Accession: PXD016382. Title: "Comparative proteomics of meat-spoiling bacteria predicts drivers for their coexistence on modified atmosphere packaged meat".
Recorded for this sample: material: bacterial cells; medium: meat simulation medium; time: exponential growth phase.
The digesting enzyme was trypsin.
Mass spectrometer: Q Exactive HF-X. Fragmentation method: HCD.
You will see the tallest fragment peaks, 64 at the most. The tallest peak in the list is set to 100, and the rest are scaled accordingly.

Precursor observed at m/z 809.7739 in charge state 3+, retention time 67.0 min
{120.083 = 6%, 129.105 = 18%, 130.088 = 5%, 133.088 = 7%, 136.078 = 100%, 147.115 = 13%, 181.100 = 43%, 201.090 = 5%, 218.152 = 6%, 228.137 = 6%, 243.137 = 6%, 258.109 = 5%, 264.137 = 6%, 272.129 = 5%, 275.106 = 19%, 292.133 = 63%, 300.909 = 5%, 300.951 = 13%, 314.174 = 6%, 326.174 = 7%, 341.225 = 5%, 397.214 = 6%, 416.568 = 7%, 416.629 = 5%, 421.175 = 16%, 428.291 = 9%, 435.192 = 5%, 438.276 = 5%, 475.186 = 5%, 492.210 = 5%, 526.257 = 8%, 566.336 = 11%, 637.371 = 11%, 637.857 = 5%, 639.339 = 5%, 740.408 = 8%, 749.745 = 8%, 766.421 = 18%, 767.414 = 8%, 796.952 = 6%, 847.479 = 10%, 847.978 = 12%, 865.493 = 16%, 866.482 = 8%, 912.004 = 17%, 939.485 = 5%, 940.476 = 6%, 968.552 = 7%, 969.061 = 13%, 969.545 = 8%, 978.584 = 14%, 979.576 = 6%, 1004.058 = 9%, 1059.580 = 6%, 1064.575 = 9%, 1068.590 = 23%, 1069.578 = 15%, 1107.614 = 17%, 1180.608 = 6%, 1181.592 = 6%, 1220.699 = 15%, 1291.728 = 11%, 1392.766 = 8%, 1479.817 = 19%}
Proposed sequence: YQEALETISTALELVEAGAYKK - 0.99
Precursor error: +17.2 ppm; Matched intensity: 70%; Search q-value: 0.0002; Source protein: Septation ring formation regulator EzrA (ezrA, A0AAW9JUH8); Residues the ladder does not order: Y1-Q2, G18-A19, Y20-K21
Matched peaks: 136.078 (imm Y), 292.133 (b2), 1068.590 (y20++), 275.106 (b2-NH3), 1479.817 (y14), 129.105 (y1-H2O), 766.421 (y7), 912.004 (y17++), 1107.614 (y10), 865.493 (y8), 421.175 (b3), 1220.699 (y11), 978.584 (y9), 147.115 (y1), 969.061 (y18++ M+1), 847.978 (y16++ M+1), 566.336 (y5), 637.371 (y6), 1291.728 (y12), 847.479 (y16++), 1004.058 (y19++), 1392.766 (y13), 740.408 (y14++), 968.552 (y18++), 314.174 (internal-EAL), 243.137 (internal-LE), 796.952 (y15++), 264.137 (a2), 1059.580 (y20-H2O++), 201.090 (internal-EA), 492.210 (b4), 258.109 (internal-QE), 130.088 (y1-NH3), 438.276 (y3), 637.857 (y12-NH3++), 475.186 (b4-NH3)